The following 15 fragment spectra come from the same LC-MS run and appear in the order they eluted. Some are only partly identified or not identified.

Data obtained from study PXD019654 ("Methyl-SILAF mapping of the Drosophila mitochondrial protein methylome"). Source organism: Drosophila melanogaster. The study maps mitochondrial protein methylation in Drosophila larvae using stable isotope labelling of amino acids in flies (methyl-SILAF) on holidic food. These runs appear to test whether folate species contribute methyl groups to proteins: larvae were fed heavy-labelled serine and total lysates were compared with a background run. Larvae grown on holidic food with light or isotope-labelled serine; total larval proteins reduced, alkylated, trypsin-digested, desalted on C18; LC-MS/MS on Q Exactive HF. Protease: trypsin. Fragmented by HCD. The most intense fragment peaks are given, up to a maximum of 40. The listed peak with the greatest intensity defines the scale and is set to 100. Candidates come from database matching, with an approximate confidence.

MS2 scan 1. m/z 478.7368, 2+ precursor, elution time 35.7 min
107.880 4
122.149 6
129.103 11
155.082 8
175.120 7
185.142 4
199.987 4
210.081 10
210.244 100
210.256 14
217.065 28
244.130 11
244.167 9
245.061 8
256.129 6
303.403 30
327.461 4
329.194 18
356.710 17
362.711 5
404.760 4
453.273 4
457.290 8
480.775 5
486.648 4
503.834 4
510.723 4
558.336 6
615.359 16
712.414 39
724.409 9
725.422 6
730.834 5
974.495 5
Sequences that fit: not identified

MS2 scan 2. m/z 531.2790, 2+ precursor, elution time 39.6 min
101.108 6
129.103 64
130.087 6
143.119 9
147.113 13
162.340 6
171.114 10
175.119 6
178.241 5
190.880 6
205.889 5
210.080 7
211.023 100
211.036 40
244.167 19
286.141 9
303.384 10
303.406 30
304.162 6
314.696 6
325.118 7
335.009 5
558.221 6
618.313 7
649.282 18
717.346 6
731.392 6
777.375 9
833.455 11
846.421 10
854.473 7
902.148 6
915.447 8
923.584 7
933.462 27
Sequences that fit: {"KSDISGETPK": "near certain"}
Modifications: none; Elemental formula: C44H76N12O18; Precursor error: +3.2 ppm; Intensity explained: 36%; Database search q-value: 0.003; Order not fixed by the main ion series: S5-E7
Labelled peaks: 147.113 (y1) | 244.167 (y2) | 618.313 (y6) | 731.392 (y7) | 846.421 (y8) | 933.462 (y9) | 717.346 (b7) | 915.447 (b9) | 129.103 (y1-H2O) | 130.087 (y1-NH3) | 286.141 (b6-NH3 2+) | 101.108 (a1)

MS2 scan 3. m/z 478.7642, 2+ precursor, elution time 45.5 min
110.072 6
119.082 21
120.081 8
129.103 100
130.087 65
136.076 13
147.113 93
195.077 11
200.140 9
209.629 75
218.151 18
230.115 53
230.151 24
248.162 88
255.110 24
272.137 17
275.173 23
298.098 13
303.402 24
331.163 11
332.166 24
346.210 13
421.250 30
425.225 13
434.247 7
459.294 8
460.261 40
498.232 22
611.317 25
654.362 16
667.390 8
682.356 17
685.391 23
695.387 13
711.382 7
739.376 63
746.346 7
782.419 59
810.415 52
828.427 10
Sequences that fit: {"KPQEAGGAAK": "likely"}
Labelled peaks: 147.113 (y1) | 218.151 (y2) | 346.210 (y4) | 828.427 (y9) | 611.317 (b6) | 739.376 (b8) | 810.415 (b9) | 129.103 (y1-H2O) | 130.087 (y1-NH3) | 200.140 (y2-H2O) | 711.382 (a8) | 782.419 (a9)

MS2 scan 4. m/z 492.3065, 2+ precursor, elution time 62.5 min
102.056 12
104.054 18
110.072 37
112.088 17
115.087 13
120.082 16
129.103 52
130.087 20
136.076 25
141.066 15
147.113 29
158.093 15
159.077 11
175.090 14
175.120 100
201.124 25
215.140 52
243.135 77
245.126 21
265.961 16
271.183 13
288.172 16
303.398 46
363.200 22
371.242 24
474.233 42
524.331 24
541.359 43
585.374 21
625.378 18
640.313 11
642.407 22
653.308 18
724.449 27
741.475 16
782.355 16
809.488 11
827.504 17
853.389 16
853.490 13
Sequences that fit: {"LEVTPIRR": "likely"}
Labelled peaks: 175.120 (y1) | 541.359 (y4) | 271.183 (y4 2+) | 642.407 (y5) | 741.475 (y6) | 371.242 (y6 2+) | 243.135 (b2) | 809.488 (b7) | 158.093 (y1-NH3) | 524.331 (y4-NH3) | 625.378 (y5-NH3) | 724.449 (y6-NH3) | 853.490 (y7-NH3) | 215.140 (a2) | 201.124 (int(VT)) | 102.056 (Imm-E) | 112.088 (Imm-R-NH3)

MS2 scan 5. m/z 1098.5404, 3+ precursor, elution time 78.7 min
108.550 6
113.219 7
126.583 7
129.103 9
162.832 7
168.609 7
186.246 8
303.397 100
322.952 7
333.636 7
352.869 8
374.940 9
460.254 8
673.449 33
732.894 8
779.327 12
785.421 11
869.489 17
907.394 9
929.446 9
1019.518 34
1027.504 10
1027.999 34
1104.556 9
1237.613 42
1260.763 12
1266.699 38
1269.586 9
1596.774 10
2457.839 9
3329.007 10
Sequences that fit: no reliable match

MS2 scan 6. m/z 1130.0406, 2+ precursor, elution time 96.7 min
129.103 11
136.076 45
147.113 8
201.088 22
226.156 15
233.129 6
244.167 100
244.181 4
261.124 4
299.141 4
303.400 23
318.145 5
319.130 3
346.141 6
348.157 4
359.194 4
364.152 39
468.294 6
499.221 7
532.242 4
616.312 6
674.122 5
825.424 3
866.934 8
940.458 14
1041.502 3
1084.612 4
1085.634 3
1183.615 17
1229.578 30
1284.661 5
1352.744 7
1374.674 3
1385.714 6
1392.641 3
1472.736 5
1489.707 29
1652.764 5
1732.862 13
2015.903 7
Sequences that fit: not identified

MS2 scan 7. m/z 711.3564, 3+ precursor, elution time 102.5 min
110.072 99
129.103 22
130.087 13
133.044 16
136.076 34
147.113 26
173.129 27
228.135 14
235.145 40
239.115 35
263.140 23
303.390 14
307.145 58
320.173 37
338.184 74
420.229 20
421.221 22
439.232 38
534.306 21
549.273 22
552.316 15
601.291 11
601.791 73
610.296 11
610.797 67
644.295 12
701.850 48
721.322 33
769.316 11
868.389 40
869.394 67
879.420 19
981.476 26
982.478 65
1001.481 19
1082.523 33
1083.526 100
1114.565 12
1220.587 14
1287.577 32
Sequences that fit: unassigned
Some peaks fit a peptide that may have been co-isolated: SLHTLFGDELC[+57.0215]K (2+, m/z 710.35): 147.113 (y1) | 307.145 (y2) | 338.184 (b3) | 420.229 (y3) | 439.232 (b4) | 549.273 (y4) | 552.316 (b5) | 721.322 (y6) | 868.389 (y7) | 981.476 (y8) | 1082.523 (y9)

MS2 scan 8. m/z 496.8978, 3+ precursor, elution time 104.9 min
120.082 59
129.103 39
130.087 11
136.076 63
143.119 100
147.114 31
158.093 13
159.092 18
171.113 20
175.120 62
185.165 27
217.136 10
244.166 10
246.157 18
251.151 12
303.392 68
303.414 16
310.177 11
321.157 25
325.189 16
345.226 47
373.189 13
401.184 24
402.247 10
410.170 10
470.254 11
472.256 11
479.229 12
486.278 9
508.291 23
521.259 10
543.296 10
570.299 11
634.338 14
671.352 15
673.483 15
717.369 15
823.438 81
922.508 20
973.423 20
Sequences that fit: no confident match

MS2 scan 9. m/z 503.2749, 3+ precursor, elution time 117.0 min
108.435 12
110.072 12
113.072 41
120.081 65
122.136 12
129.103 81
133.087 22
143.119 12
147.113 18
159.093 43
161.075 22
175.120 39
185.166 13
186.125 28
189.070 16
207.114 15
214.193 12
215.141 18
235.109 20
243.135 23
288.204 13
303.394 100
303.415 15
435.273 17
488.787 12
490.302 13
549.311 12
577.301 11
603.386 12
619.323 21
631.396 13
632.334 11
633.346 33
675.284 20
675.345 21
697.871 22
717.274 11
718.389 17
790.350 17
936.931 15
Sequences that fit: not identified

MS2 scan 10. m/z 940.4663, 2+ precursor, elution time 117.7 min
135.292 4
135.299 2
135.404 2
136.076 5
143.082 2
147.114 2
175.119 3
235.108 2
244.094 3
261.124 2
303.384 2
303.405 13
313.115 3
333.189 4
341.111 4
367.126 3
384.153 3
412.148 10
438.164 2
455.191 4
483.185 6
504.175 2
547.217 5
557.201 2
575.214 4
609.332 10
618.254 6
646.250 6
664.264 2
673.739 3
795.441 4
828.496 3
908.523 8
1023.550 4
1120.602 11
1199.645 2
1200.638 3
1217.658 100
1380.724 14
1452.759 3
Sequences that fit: unassigned

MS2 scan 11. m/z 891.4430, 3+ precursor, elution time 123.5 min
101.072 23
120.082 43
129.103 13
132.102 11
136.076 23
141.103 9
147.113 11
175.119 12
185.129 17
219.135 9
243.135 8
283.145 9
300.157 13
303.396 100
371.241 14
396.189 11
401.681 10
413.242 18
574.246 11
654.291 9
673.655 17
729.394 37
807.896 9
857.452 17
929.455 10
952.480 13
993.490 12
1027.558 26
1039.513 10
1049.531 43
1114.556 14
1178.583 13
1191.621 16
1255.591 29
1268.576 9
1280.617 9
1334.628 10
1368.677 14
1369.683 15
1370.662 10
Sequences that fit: no peptide assigned

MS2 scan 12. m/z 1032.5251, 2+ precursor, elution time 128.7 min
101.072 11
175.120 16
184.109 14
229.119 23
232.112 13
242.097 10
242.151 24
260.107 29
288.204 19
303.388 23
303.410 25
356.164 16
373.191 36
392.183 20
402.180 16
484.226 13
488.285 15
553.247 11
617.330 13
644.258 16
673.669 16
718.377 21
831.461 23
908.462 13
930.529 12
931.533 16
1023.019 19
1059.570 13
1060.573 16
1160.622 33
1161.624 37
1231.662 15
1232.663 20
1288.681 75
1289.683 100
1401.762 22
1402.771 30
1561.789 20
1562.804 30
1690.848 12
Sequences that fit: none found
Some peaks fit a peptide that may have been co-isolated: QMLQC[+57.0215]LGATEVLTEAEIR (2+, m/z 1031.53): 175.120 (y1) | 260.107 (b2) | 288.204 (y2) | 373.191 (b3) | 488.285 (y4) | 617.330 (y5) | 718.377 (y6) | 831.461 (y7) | 930.529 (y8) | 1059.570 (y9) | 1160.622 (y10) | 1288.681 (y12) | 1401.762 (y13) | 1561.789 (y14)

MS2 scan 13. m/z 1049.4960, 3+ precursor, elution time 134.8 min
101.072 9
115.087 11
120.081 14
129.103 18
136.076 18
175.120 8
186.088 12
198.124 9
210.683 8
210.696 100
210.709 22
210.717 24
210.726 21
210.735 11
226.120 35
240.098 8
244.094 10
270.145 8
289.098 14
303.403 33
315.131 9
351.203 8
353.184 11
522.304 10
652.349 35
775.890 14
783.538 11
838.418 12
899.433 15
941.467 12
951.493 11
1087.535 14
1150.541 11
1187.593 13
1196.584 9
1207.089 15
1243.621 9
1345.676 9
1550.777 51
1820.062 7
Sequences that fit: {"GSSTC[+57.0215]QLIFEDC[+57.0215]VVPKENMLGEPGFGFK": "very likely"}
Modifications: carbamidomethylation on C5 and carbamidomethylation on C12; Elemental formula: C138H212N34O44S3; Precursor error: +3.3 ppm; Intensity explained: 32%; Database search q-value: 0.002; From protein: Short-chain specific acyl-CoA dehydrogenase, mitochondrial (Arc42, Q9VDT1); Order not fixed by the main ion series: G1-L7, F9-V14, P15-E17, N18-M19, G21-E22, P23-F25, G26-K28
Labelled peaks: 351.203 (y3) | 652.349 (y6) | 838.418 (y8) | 951.493 (y9) | 1196.584 (y11) | 1550.777 (y14) | 775.890 (y14 2+) | 1150.541 (y20 2+) | 1207.089 (y21 2+) | 129.103 (y1-H2O) | 315.131 (b4-H2O) | 101.072 (Imm-Q) | 120.081 (Imm-F)

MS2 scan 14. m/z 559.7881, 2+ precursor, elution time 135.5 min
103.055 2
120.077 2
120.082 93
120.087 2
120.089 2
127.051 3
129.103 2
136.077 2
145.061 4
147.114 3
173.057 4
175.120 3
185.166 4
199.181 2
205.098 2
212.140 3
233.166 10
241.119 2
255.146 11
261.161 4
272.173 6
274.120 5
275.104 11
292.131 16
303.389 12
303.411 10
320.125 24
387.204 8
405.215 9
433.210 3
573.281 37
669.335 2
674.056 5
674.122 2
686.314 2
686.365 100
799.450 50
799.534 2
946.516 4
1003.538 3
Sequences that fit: unidentified

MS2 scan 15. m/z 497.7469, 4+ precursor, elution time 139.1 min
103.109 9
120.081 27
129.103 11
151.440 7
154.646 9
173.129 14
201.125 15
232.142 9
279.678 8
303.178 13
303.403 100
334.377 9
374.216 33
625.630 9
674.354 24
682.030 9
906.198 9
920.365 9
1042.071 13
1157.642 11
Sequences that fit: no peptide assigned